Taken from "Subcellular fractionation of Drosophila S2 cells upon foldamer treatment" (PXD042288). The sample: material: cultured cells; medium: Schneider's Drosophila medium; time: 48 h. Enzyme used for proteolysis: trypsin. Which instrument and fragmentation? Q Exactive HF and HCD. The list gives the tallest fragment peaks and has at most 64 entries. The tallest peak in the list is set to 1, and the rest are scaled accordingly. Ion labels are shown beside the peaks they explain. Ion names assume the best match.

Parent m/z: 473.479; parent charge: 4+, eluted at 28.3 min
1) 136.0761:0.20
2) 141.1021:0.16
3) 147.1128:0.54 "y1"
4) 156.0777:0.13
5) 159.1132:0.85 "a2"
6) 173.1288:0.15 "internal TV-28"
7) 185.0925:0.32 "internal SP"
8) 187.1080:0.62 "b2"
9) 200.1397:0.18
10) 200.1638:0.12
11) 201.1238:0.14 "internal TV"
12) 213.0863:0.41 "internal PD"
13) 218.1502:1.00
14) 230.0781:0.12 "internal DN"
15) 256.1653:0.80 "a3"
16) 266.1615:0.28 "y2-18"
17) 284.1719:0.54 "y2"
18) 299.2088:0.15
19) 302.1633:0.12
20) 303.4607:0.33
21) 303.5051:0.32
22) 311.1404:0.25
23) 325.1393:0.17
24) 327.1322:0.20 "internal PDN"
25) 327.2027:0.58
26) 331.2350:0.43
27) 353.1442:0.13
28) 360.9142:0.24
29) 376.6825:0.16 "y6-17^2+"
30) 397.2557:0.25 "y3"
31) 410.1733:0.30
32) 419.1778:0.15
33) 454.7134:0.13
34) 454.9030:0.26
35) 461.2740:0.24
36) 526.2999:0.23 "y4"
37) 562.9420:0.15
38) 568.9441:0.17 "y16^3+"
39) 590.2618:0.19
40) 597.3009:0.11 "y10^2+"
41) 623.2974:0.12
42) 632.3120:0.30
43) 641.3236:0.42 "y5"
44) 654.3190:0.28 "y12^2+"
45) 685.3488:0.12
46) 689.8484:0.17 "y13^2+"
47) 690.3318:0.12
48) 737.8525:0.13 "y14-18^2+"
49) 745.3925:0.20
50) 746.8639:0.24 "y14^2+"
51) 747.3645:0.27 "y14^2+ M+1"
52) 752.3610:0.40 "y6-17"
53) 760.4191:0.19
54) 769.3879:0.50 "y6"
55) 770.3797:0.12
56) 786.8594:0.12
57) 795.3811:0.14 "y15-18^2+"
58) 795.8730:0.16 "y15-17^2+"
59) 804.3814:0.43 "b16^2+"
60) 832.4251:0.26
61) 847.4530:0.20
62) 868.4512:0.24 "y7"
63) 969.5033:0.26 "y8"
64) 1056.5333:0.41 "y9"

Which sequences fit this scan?
VSPDNAGGHSTVQDELHK, 0.99